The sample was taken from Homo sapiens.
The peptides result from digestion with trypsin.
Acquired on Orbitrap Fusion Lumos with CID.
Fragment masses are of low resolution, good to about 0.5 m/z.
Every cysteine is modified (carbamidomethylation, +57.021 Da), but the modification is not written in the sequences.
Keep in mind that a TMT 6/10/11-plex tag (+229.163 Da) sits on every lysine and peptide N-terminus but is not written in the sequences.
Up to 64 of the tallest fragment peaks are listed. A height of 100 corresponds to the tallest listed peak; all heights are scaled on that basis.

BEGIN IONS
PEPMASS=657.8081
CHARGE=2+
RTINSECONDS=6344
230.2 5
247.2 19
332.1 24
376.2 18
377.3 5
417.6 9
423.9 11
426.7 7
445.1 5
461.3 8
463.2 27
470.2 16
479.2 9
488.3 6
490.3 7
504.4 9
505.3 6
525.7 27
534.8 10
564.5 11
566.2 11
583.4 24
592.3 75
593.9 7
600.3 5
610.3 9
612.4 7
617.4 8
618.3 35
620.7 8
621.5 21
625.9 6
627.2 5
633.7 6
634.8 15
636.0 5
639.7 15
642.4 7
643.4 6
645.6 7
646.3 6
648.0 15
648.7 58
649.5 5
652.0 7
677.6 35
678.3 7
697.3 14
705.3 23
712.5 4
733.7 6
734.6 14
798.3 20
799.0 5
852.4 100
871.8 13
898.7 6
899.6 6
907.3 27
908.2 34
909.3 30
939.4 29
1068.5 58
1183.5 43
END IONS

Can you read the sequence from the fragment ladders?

The precursor at m/z 657.8081, charge 2+, has a neutral mass of 1313.602 Da.

We read the y series from the C-terminus, starting from water plus a proton (19.018):
y2 247.2: +228.2 = a gap that could be D + L/I, or E + V, or M + P, or N + N
y3 376.2: +129.0 = E
y4 463.2: +87.0 = S
y5 610.3: +147.1 = F
y6 697.3: +87.0 = S
Spacing between the final y ion and MH+: 617.3 = residues left unassigned

Here is the b series, read from the N-terminus and starting from a proton (1.007):
b2 490.3: +489.3 = a gap that could be E + M, or F + L/I, or L/I + M(+15.99), or P + Y, after taking off the terminal +229.16
b3 618.3: +128.0 = Q
b4 705.3: +87.0 = S
b5 852.4: +147.1 = F
b6 939.4: +87.0 = S
b7 1068.5: +129.1 = E
b8 1183.5: +115.0 = D
Difference between MH+ less water and the last b ion: 113.1 = L/I

Together the steps give [gap 489.3]QSFSEDL, with each open stretch written as its mass. Read L as L or I.

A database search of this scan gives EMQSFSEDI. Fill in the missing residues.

- [TMT6plex]-EM: calculated 489.246, observed 489.3
Its calculated mass is 1313.601 Da, and the precursor gives 1313.602.

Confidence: almost certain
Marked peaks: 852.4 b_5, 648.7 p-H2O++, 1068.5 b_7, 1183.5 b_8, 618.3 b_3, 939.4 b_6, 463.2 y_4, 705.3 b_4, 247.2 y_2, 376.2 y_3, 697.3 y_6, 610.3 y_5, 490.3 b_2, 377.3 y_3 iso1, 445.1 y_4-H2O, 600.3 b_3-H2O